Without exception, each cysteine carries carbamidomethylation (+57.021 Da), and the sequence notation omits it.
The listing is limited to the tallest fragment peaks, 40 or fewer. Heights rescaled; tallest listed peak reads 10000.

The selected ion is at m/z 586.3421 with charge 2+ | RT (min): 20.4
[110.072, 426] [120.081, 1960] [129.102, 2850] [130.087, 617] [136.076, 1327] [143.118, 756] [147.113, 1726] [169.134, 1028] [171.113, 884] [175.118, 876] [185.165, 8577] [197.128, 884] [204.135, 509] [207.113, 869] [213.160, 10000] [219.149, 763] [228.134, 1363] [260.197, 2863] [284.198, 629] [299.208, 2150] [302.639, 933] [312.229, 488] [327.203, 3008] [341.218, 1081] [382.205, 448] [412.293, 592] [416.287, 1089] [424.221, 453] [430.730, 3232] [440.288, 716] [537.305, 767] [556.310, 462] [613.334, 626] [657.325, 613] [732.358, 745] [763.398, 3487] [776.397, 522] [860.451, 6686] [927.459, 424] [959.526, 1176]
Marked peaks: y1 +K = 147.113; y2 +G = 204.135; y4 +GY = 424.221; y5 +L = 537.305; y7 +PE = 763.398; y7^2+ = 382.205; y8 +P = 860.451; y8^2+ = 430.730; y9 +V = 959.526; b2 +VI = 213.160; b3 +V = 312.229; y1-H2O = 129.102; y1-NH3 = 130.087; a2 = 185.165; int(LG-CO) = 143.118; int(VP-CO) = 169.134; int(LG) = 171.113; int(VP) = 197.128; int(PPELGY) = 657.325; imm Y = 136.076
Plausible peptides: {"VIVPPELGYGK": "almost certain, 99%"}
Modified residues: none; Mass error: +4.1 ppm; Matched intensity: 68%; Backbone bonds with an ion: 7 of 10; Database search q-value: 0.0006; Species: Brachypodium distachyon; Precursor neutral mass: 1170.670 Da; Order taken from the database: V1-I2, P5-E6, G8-Y9

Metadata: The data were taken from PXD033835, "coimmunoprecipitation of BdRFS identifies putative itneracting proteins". Species of origin: Brachypodium distachyon. Co-IP eluates run briefly on 12.5% SDS-PAGE, excised as single band, reduced, alkylated, in-gel trypsin digested; nanoLC on C18 PepMap 25 cm, 30 min gradient; Q Exactive HF-X top-15 DDA with HCD. Experimental condition: material: leaf; health: healthy; extract: co-immunoprecipitation eluate, in-gel trypsin digest. Digested with trypsin. Fragmented using HCD.